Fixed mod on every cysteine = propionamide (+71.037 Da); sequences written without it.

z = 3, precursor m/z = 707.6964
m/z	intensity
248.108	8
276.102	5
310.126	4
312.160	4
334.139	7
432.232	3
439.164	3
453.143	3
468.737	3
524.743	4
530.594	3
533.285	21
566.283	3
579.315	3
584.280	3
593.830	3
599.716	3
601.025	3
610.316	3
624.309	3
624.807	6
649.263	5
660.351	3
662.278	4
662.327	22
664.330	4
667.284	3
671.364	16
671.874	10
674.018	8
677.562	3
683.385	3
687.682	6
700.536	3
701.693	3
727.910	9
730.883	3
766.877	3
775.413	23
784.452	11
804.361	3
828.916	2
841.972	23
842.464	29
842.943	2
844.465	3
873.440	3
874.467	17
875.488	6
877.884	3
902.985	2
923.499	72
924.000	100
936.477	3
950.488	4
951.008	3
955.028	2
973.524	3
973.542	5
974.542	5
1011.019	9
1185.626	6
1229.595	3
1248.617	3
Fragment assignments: 432.23 = y3 | 533.29 = y4 | 662.33 = y5 | 775.41 = y6 | 874.47 = y7 | 973.54 = y8 | 1185.63 = y10 | 671.36 = y11 2+ | 727.91 = y12 2+ | 784.45 = y13 2+ | 841.97 = y14 2+ | 923.50 = y15 2+ | 674.02 = y16 3+ | 276.10 = b2 | 439.16 = b3 | 667.28 = b5 | 936.48 = b7 | 468.74 = b7 2+ | 624.31 = b10 2+ | 649.26 = b5-H2O | 1229.60 = b10-H2O | 248.11 = a2 | 701.69 = parent-H2O 3+ | 453.14 = CYD internal | 924.00 = y15 2+ M+1 | 974.54 = y8 M+1
Hits: {"TCYDLLRPDVVLETAWR": "99%"}
Elemental formula: C95H149N25O28S | Calculated monoisotopic mass: 2120.0725 Da | Precursor error: -2.4 ppm | Share of listed intensity explained: 70% | Backbone bonds with an ion: 13 of 16 | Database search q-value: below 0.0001 | Source protein: Clathrin heavy chain 1 (CLTC, Q00610) | Protein positions: 1572-1588 | Taxon: Homo sapiens

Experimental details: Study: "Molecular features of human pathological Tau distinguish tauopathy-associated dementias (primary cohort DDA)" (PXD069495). The sample is from Homo sapiens. For digestion, trypsin was used. Acquisition instrument: timsTOF Pro.